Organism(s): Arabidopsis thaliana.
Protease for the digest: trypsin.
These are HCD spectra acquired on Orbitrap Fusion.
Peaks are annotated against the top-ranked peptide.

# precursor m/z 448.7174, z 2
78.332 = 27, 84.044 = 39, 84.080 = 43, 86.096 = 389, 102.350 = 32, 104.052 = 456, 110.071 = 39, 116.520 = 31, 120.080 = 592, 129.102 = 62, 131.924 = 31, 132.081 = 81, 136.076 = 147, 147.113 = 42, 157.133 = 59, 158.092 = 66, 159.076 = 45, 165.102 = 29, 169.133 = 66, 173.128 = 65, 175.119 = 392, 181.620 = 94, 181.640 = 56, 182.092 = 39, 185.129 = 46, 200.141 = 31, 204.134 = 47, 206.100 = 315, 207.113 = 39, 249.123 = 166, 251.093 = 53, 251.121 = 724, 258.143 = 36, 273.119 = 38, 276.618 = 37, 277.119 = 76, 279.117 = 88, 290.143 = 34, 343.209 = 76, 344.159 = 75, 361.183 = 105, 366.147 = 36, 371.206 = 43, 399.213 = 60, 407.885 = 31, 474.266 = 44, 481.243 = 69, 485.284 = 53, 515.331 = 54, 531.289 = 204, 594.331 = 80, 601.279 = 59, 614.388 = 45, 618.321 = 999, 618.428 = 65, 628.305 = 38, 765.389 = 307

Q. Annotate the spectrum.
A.
* 175.119 = y1 +R
* 290.143 = y2 +D
* 361.183 = y3 +A
* 474.266 = y4 +I
* 531.289 = y5 +G
* 618.321 = y6 +S
* 765.389 = y7 +F
* 279.117 = b2 +MF
* 366.147 = b3 +S
* 158.092 = y1-NH3
* 273.119 = y2-NH3
* 344.159 = y3-NH3
* 251.121 = a2
* 157.133 = int. IA-CO
* 185.129 = int. IA
* 258.143 = int. SGI
* 86.096 = imm(L/I)
* 104.052 = imm(M)
* 120.080 = imm(F)

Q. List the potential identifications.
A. MFSGIADR
Confidence: near certain

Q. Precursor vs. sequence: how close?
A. That is an error of -2.2 ppm, since the calculated m/z is 448.7184.